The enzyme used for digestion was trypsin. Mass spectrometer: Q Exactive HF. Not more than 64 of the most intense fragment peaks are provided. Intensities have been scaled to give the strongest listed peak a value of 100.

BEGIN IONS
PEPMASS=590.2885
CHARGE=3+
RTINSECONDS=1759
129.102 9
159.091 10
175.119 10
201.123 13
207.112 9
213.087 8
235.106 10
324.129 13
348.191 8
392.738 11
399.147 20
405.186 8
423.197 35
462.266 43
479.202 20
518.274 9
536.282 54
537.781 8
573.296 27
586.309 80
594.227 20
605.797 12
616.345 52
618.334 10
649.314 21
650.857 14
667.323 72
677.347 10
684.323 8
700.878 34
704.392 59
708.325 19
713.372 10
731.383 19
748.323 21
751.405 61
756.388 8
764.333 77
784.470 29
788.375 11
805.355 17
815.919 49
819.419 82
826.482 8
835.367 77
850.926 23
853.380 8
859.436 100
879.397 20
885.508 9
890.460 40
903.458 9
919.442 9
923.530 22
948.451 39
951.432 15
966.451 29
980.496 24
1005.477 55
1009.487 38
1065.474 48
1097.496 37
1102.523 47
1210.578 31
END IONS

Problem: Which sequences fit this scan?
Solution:
  N[Deamidated]HAVIMPDADIESTVR (confidence 98%)

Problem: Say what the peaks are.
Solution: y1 at 175.119; y4 at 462.266; y6 at 704.392; y7 at 819.419; y8 at 890.460; y9 at 1005.477; b3 at 324.129; b4 at 423.197; b5 at 536.282; b6 at 667.323; b8 at 879.397; b10 at 1065.474; y5-H2O at 573.296; b4-H2O at 405.186; b5-H2O at 518.274; b6-H2O at 649.314; int(PDAD) at 399.147

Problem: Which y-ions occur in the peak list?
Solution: y1, y4, y6, y7, y8 and y9.